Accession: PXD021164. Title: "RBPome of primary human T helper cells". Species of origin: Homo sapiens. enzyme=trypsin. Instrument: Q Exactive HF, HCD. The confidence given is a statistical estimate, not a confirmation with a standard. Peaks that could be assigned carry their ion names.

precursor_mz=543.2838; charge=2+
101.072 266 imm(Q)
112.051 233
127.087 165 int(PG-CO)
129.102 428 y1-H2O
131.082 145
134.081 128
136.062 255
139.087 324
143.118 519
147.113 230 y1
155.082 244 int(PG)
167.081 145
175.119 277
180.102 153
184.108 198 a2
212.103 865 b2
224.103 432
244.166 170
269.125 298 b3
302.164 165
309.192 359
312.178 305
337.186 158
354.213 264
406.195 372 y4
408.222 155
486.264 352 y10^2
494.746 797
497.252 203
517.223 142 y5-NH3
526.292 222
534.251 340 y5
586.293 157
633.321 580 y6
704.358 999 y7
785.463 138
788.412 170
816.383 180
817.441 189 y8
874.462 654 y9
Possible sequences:
* [Carbamidomethyl]-GPGLAVQSGDK, probability 65%